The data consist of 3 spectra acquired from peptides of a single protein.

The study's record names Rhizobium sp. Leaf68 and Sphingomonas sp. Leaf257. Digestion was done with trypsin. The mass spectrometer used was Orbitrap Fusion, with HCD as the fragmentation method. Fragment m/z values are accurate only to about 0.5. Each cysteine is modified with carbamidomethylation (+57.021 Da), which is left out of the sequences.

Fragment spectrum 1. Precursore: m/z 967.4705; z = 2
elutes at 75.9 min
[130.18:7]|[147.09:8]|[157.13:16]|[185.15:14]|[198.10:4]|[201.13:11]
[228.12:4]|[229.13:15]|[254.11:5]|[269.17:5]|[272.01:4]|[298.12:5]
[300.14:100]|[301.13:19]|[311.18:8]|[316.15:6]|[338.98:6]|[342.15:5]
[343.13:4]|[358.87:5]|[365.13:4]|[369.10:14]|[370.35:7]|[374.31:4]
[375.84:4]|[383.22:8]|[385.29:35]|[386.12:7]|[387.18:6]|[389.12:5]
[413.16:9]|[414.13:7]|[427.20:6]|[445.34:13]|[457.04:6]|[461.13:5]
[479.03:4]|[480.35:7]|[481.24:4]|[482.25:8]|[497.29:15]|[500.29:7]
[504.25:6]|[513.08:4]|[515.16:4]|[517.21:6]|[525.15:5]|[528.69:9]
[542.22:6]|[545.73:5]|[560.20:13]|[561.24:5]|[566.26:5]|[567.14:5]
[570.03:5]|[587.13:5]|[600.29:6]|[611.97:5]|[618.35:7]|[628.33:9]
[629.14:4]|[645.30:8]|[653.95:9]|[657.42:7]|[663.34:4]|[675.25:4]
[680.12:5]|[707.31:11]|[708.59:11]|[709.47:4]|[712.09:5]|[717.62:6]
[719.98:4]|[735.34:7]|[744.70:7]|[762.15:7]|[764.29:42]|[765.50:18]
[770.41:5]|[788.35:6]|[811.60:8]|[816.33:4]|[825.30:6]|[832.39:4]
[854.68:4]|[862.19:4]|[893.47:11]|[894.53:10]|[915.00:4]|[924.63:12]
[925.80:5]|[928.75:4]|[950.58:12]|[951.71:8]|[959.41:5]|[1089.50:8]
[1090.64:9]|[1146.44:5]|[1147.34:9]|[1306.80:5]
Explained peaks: 147.09 (y1), 374.31 (y3), 445.34 (y4), 560.20 (y5), 707.31 (y6), 764.29 (y7), 893.47 (y8), 1089.50 (y10), 653.95 (y12++), 185.15 (b2), 300.14 (b3), 413.16 (b4), 500.29 (b5), 628.33 (b6), 788.35 (b7), 482.25 (b5-H2O), 770.41 (b7-H2O), 157.13 (a2), 385.29 (a4), 600.29 (a6), 561.24 (y5 isotope), 629.14 (b6 isotope)
Top candidate: ALDLSQCGPVEGFDANIK 0.99

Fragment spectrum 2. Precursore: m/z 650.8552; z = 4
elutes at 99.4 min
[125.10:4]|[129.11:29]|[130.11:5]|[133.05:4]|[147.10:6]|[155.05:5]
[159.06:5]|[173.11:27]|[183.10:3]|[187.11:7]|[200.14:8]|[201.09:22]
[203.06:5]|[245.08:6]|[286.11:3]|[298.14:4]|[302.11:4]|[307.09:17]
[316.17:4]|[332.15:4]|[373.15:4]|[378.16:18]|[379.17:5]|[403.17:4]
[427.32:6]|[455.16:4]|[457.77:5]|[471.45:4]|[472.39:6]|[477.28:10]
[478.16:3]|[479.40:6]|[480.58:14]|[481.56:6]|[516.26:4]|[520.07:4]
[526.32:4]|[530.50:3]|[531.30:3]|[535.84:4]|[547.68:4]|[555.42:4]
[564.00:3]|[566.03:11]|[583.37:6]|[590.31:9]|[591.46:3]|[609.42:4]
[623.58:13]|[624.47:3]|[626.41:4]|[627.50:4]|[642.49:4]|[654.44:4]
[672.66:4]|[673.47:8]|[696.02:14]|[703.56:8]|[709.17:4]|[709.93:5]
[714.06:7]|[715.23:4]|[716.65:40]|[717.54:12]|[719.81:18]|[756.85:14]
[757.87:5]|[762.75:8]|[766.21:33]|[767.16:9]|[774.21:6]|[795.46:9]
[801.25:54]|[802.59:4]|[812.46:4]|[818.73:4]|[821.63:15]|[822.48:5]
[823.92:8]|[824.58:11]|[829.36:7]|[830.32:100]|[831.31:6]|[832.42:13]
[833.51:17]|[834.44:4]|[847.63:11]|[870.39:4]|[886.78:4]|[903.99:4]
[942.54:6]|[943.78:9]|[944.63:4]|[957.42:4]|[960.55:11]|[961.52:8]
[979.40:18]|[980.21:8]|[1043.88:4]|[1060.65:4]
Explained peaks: 147.10 (y1), 307.09 (y2), 378.16 (y3), 477.28 (y4), 590.31 (y5), 832.42 (y7), 960.55 (y8), 566.03 (y10++), 716.65 (y13++), 766.21 (y14++), 830.32 (y15++), 943.78 (y17++), 979.40 (y18++), 696.02 (y19+++), 801.25 (y22+++), 201.09 (b2), 316.17 (b3), 516.26 (b5), 829.36 (b8), 129.11 (y1-H2O), 183.10 (b2-H2O), 298.14 (b3-H2O), 173.11 (a2), 623.58 (y11++ or y17-H2O+++), 379.17 (y3 isotope), 478.16 (y4 isotope), 591.46 (y5 isotope), 961.52 (y8 isotope)
Top candidate: LSDEAKANLQVSVDAVKELLVACK 0.99

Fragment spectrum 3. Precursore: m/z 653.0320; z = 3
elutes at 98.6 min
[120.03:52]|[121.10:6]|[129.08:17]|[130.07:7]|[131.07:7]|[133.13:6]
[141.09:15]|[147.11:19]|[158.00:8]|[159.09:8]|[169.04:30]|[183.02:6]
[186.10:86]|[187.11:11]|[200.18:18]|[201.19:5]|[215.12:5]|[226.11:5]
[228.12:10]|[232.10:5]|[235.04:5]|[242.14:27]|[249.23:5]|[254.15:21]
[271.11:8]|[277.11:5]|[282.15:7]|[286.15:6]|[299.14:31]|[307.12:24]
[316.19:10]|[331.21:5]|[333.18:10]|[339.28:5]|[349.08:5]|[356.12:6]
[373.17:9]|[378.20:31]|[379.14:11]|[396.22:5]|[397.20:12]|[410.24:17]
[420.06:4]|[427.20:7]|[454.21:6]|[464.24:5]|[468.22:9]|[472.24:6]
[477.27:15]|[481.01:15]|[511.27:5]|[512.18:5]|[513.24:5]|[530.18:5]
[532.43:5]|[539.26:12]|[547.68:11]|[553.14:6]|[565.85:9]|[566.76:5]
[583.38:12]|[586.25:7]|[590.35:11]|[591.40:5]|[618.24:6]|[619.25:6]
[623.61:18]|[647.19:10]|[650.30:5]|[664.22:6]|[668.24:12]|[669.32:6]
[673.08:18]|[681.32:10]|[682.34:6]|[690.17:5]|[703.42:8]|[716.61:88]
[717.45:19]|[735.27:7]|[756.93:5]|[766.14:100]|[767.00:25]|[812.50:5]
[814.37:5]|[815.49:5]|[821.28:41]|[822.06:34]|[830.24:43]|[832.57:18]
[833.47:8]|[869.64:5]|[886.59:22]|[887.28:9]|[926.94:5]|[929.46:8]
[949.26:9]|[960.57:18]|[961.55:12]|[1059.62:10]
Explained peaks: 147.11 (y1), 307.12 (y2), 378.20 (y3), 477.27 (y4), 590.35 (y5), 703.42 (y6), 832.57 (y7), 960.57 (y8), 481.01 (y8++), 1059.62 (y9), 565.85 (y10++), 623.61 (y11++), 673.08 (y12++), 716.61 (y13++), 766.14 (y14++), 830.24 (y15++), 886.59 (y16++), 186.10 (b2), 299.14 (b3), 427.20 (b4), 129.08 (y1-H2O), 815.49 (y7-NH3), 169.04 (b2-NH3), 282.15 (b3-NH3), 647.19 (parent-H2O+++), 379.14 (y3 isotope), 591.40 (y5 isotope), 833.47 (y7 isotope), 961.55 (y8 isotope)
Top candidate: ANLQVSVDAVKELLVACK 0.99

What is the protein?
Malate dehydrogenase (mdh, A0A7Y7QVV7, Sphingomonas sanguinis).

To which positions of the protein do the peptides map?
ALDLSQCGPVEGFDANIK (44-61), LSDEAKANLQVSVDAVKELLVACK (290-313), ANLQVSVDAVKELLVACK (296-313).

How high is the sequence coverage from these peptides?
42 of 320 residues, which is 13%.